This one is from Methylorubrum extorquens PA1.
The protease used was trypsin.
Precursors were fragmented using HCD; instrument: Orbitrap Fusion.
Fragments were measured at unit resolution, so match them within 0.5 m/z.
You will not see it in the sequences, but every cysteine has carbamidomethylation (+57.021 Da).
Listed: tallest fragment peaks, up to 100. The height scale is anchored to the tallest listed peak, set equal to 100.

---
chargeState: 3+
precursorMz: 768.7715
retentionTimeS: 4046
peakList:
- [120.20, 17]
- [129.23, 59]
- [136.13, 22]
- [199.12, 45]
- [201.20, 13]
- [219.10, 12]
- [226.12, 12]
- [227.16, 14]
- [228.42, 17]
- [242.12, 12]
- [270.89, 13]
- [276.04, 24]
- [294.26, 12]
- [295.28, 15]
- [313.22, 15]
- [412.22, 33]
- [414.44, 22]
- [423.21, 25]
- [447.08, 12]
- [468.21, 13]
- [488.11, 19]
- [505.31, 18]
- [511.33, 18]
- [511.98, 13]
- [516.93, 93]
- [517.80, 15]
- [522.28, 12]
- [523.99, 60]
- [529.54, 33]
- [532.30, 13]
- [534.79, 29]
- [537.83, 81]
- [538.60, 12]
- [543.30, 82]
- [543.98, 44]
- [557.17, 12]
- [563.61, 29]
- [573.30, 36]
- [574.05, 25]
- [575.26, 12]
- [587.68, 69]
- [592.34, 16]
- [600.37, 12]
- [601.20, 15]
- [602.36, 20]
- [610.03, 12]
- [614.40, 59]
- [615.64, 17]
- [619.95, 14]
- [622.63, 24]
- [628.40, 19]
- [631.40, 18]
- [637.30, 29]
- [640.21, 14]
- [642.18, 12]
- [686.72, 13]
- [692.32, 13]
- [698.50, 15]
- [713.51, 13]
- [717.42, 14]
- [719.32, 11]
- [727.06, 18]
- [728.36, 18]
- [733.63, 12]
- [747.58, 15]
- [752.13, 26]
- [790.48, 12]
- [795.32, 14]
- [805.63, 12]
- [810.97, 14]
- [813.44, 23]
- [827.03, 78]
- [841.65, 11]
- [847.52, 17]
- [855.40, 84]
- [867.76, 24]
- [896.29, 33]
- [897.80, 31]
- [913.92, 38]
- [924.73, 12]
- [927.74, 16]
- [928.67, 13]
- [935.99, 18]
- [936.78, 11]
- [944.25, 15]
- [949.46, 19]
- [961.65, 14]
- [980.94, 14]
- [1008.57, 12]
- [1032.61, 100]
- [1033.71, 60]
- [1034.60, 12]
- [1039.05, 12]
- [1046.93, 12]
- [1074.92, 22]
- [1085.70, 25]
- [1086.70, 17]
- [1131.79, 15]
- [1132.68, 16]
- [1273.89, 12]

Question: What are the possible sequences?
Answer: VKGSKGELQFVVPSQVVVEFK [99%]

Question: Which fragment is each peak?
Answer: 120.20 -> imm(F), 129.23 -> y1-H2O, 294.26 -> y2, 423.21 -> y3, 505.31 -> y4-NH3, 516.93 -> y9(2+), 522.28 -> y4, 537.83 -> b10(2+), 587.68 -> b11(2+), 1032.61 -> y9, 1033.71 -> y9+i, 1039.05 -> y19(2+), 1131.79 -> y10

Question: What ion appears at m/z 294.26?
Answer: It is y2 at m/z 294.26: the last 2 residues (FK), charge 1+.

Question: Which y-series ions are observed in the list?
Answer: y2, y3, y4, y9, y10 and y19.

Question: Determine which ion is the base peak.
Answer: The identity of the m/z 1032.61 peak is y9: the last 9 residues (PSQVVVEFK), charge 1+.

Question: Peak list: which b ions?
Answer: b10 and b11.